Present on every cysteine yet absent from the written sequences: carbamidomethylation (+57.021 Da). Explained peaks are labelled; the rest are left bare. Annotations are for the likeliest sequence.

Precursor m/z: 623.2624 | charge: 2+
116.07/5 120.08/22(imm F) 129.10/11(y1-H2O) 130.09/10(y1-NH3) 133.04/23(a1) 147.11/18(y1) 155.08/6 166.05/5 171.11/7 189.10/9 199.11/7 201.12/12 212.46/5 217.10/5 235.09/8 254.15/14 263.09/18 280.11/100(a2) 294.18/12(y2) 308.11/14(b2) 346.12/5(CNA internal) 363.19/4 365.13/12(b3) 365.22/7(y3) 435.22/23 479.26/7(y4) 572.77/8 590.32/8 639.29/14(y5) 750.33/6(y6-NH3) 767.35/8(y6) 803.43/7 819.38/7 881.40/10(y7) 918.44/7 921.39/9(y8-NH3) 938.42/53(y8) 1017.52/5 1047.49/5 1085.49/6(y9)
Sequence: CFGNQCNAFK (high)
Modifications: only the fixed ones
Calculated monoisotopic mass: 1244.5067 Da
Precursor mass error: +2.9 ppm
Explained intensity: 66%
Cleavages seen: 9 of 9
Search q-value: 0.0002
Precursor neutral mass: 1244.510 Da

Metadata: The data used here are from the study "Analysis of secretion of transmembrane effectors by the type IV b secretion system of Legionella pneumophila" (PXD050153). Species: Legionella pneumophila. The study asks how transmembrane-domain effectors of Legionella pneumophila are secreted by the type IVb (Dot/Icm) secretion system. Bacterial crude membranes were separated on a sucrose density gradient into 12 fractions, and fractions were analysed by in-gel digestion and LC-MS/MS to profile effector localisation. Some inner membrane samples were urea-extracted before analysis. Protease used: trypsin. Mass spectrometer Q Exactive, fragmentation HCD.